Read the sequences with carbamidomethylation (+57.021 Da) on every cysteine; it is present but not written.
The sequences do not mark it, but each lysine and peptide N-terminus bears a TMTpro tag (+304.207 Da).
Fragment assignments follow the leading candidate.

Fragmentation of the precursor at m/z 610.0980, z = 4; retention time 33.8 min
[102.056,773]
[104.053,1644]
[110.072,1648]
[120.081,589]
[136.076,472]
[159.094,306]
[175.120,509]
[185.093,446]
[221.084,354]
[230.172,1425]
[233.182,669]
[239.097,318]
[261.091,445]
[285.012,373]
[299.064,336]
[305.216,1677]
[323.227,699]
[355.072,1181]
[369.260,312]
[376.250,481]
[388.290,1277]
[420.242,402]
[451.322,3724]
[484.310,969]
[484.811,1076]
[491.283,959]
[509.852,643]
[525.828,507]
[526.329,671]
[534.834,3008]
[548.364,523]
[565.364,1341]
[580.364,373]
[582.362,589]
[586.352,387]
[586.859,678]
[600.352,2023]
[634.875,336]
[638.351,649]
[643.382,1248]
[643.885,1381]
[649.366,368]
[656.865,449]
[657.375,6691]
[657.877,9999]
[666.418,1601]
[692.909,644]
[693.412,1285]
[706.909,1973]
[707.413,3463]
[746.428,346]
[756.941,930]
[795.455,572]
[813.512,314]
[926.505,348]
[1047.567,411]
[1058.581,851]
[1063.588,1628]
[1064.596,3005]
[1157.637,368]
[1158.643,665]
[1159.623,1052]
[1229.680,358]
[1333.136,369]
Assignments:
451.322	y1+ +K
565.364	y2+ +N
666.418	y3+ +T
795.455	y4+ +E
926.505	y5+ +M
369.260	b1++ +K
484.310	b3++ +TE
534.834	b4++ +T
600.352	b5++ +M
657.375	b6++ +N
706.909	b7++ +V
525.828	b4-H2O++
102.056	E immonium
104.053	M immonium
305.216	whole tag
484.811	b3++ isotope
657.877	b6++ isotope
Top hit: KTETMNVVMETNK
Match confidence: confident, 99%
Mods: only the fixed ones | Molecular formula: C86[13C]21H184N20[15N]6O32S2 | Precursor error: +3.7 ppm | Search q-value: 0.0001 | Species: Mus musculus | Neutral mass: 2436.363 Da

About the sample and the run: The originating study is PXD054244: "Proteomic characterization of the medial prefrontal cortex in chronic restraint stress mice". Taxonomy: Mus musculus. Recorded for this sample: material: medial prefrontal cortex. The digesting enzyme was trypsin. Instrument used: Orbitrap Fusion Lumos.